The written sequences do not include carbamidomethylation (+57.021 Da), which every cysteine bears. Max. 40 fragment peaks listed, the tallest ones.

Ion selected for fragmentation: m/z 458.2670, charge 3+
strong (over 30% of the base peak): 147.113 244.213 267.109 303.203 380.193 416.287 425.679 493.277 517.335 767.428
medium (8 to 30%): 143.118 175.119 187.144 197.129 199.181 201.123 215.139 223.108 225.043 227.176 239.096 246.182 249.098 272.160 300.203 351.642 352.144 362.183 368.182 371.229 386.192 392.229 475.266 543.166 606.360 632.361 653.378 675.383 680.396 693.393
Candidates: {"EHILLSYTLGVK": "confident"}
Monoisotopic mass: 1371.7762 Da
Precursor mass error: +2.2 ppm
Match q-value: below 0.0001
Observed mass: 1371.779 Da
Order not fixed by the main ion series: E1-H2
Labelled peaks: 147.113 (y(1)) | 246.182 (y(2)) | 303.203 (y(3)) | 416.287 (y(4)) | 517.335 (y(5)) | 680.396 (y(6)) | 767.428 (y(7)) | 267.109 (b(2)) | 380.193 (b(3)) | 493.277 (b(4)) | 606.360 (b(5)) | 693.393 (b(6)) | 249.098 (b(2)-H2O) | 362.183 (b(3)-H2O) | 475.266 (b(4)-H2O) | 675.383 (b(6)-H2O) | 187.144 (internal TL-CO) | 197.129 (internal TL-H2O) | 199.181 (internal IL-CO) | 201.123 (internal LS) | 215.139 (internal TL) | 227.176 (internal IL) | 272.160 (internal TLG) | 371.229 (internal TLGV)

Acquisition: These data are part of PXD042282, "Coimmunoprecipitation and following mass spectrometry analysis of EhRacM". Biological source: Entamoeba histolytica HM-1:IMSS. Sample conditions: strain: HM-1:IMSS; material: trophozoites; genotype: HA-EhRacM overexpression; treatment: DSP crosslinking; medium: BIS medium; extract: anti-HA co-immunoprecipitation eluate. The digestion used trypsin. Instrument of acquisition: Orbitrap Fusion Lumos.